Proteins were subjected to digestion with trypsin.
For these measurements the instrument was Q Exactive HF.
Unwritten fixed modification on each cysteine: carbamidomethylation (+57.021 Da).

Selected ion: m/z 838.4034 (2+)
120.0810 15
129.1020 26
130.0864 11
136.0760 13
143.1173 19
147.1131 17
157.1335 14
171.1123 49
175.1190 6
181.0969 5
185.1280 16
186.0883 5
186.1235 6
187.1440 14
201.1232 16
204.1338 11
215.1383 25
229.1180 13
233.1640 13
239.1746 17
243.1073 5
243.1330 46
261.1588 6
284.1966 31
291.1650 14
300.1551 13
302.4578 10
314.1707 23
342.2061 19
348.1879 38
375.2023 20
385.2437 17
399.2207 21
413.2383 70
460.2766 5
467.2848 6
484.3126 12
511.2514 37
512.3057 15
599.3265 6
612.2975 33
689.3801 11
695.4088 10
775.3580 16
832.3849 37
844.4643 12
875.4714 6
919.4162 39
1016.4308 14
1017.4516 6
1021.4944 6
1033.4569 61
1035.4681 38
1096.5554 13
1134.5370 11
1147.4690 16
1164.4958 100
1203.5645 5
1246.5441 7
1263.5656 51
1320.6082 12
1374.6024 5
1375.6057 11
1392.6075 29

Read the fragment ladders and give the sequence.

Neutral precursor mass: 1674.792 Da, from m/z 838.4034 at charge 2+.

y ladder as read from the C-terminus, with water plus a proton (19.018) as the base:
y1 147.1131: +128.0953 = K
y2 204.1338: +57.0207 = G
y3 291.1650: +87.0312 = S
y4 348.1879: +57.0229 = G
y5 511.2514: +163.0635 = Y
y6 612.2975: +101.0461 = T
y7 775.3580: +163.0605 = Y
y8 832.3849: +57.0269 = G
y9 919.4162: +87.0313 = S
y10 1033.4569: +114.0407 = N
y11 1164.4958: +131.0389 = M
y12 1263.5656: +99.0698 = V
y13 1392.6075: +129.0419 = E
From the last y ion to the intact peptide (MH+): 283.19 = a gap that this step does not resolve

In the b series, reading runs from the N-terminus and begins at a proton (1.007):
b2 171.1123: +170.1050 = a gap that fits A + V, or G + L/I (order open)
b3 284.1966: +113.0843 = L/I
b4 413.2383: +129.0417 = E
b5 512.3057: +99.0674 = V

Partial sequence: (170.1050 Da)LEVMNSGYTYGSGK. Any L could be I.

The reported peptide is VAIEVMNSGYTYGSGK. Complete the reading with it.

- VA: calculated 170.106, observed 170.1050
Whole peptide: calculated 1674.792 Da, measured 1674.792.

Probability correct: 0.99
Peak labels: 129.1020 y1-H2O | 130.0864 y1-NH3 | 136.0760 imm. Y | 143.1173 a2 | 147.1131 y1 | 157.1335 int(AI-CO) | 171.1123 b2 | 185.1280 int(AI) | 186.1235 y2-H2O | 201.1232 int(EV-CO) | 204.1338 y2 | 215.1383 int(IE-CO) | 229.1180 int(EV) | 243.1330 int(IE) | 284.1966 b3 | 291.1650 y3 | 314.1707 int(AIE) | 348.1879 y4 | 385.2437 a4 | 413.2383 b4 | 484.3126 a5 | 511.2514 y5 | 512.3057 b5 | 612.2975 y6 | 775.3580 y7 | 832.3849 y8 | 919.4162 y9 | 1016.4308 y10-NH3 | 1033.4569 y10 | 1147.4690 y11-NH3 | 1164.4958 y11 | 1246.5441 y12-NH3 | 1263.5656 y12 | 1374.6024 y13-H2O | 1392.6075 y13
Further peaks fit a co-eluting peptide: NADM(ox)SEEM(ox)QQDAVDCATQALEK [z=3] - 186.0883 b2 | 460.2766 y4 | 689.3801 y6 | 1134.5370 y10 | 1320.6082 y12